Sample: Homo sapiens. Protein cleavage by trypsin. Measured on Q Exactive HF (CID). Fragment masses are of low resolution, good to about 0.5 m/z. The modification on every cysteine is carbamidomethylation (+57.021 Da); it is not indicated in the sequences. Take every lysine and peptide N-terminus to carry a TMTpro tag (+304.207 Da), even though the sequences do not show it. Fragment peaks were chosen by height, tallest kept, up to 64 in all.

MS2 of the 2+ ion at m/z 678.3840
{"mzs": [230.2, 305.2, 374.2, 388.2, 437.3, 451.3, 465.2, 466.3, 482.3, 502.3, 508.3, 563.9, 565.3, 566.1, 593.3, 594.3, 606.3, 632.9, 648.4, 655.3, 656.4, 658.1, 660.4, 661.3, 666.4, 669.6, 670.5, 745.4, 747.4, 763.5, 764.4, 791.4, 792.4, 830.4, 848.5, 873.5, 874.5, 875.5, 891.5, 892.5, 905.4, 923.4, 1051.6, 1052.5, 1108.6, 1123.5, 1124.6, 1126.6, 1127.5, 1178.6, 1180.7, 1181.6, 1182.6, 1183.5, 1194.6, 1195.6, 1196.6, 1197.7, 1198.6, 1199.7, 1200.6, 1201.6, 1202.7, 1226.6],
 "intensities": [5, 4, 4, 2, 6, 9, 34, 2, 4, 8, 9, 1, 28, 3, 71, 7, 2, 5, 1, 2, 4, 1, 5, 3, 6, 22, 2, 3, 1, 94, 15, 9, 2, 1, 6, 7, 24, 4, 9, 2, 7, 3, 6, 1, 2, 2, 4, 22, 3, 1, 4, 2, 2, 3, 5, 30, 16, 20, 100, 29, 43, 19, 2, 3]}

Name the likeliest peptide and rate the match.
CQPTGGK
P(correct): 99%

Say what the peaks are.
451.3 -> y1, 465.2 -> b1, 466.3 -> b1 13C, 508.3 -> y2, 565.3 -> a2 or y3, 593.3 -> b2, 594.3 -> b2 13C, 648.4 -> y4-H2O, 666.4 -> y4, 669.6 -> p-H2O(2+), 745.4 -> y5-H2O, 763.5 -> y5, 764.4 -> y5 13C, 791.4 -> b4, 792.4 -> b4 13C, 848.5 -> b5, 873.5 -> y6-H2O, 874.5 -> y6-NH3, 875.5 -> y6-NH3 13C, 891.5 -> y6, 892.5 -> y6 13C, 905.4 -> b6

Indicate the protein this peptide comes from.
Small ribosomal subunit protein eS27 (RPS27, P42677), residues 64 to 70; it is shared, with other genes numbering 1.